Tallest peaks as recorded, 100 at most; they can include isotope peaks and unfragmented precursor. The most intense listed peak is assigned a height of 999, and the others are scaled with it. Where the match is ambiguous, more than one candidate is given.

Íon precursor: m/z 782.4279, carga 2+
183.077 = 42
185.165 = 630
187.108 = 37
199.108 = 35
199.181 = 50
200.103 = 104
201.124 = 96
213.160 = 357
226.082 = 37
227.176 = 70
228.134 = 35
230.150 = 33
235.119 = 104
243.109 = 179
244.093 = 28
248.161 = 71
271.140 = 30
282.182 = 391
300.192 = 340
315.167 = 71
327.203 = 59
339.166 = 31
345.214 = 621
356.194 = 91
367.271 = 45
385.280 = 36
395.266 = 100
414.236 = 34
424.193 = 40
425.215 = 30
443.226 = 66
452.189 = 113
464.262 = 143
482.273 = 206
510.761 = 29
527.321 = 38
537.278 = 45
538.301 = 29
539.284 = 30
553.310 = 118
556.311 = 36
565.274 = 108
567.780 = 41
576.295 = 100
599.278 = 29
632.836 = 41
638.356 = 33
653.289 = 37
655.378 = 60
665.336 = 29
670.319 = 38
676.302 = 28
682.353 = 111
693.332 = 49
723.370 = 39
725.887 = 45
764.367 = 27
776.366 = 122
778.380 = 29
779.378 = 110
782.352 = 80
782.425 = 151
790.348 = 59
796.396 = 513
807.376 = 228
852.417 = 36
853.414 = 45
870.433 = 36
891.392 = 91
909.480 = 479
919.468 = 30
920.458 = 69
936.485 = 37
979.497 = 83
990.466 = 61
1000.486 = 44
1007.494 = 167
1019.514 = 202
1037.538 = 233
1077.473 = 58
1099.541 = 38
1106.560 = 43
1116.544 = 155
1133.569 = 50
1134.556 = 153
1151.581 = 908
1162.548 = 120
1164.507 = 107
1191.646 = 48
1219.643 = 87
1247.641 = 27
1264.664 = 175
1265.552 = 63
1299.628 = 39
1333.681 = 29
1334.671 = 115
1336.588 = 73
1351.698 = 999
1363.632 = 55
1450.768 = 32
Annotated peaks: [(248.161, "y2"), (345.214, "y3"), (482.273, "y4"), (553.310, "y5"), (682.353, "y6"), (796.396, "y7"), (909.480, "y8"), (1037.538, "y9"), (1151.581, "y10"), (576.295, "y10++"), (1264.664, "y11"), (632.836, "y11++"), (1351.698, "y12"), (1450.768, "y13"), (725.887, "y13++"), (213.160, "b2"), (300.192, "b3"), (527.321, "b5"), (655.378, "b6"), (1219.643, "b11"), (230.150, "y2-H2O"), (327.203, "y3-H2O"), (464.262, "y4-H2O"), (778.380, "y7-H2O"), (510.761, "y9-NH3++"), (1133.569, "y10-H2O"), (1134.556, "y10-NH3"), (567.780, "y10-NH3++"), (1247.641, "y11-NH3"), (1333.681, "y12-H2O"), (1334.671, "y12-NH3"), (282.182, "b3-H2O"), (395.266, "b4-H2O"), (638.356, "b6-NH3"), (185.165, "a2"), (1191.646, "a11"), (782.425, "precursor++"), (187.108, "internal-VS"), (199.108, "internal-PT"), (201.124, "internal-SI"), (226.082, "internal-NE-H2O"), (228.134, "internal-IN"), (235.119, "internal-HP"), (243.109, "internal-NQ"), (244.093, "internal-NE"), (315.167, "internal-SIN"), (356.194, "internal-INQ"), (414.236, "internal-VSIN"), (443.226, "internal-SINQ"), (452.189, "internal-NEAH")]
Ranking:
1) IVSINQINEAHPTK (confidence 99%)
Modified residues: none
Molecular formula: C68H114N20O22
Bond coverage: 12 of 13
Protein: Large ribosomal subunit protein eL20A (RPL20A, P0CX23)
Location: 58-71
Observed mass: 1562.841 Da
Specificity: one end was not made by the enzyme

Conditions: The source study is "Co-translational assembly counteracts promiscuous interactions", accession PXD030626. Species sampled: Saccharomyces cerevisiae. The peptides come from proteins digested with trypsin. Measured on Orbitrap Fusion Lumos. Where isotope peaks gave a fragment's charge, it was converted to its singly charged m/z.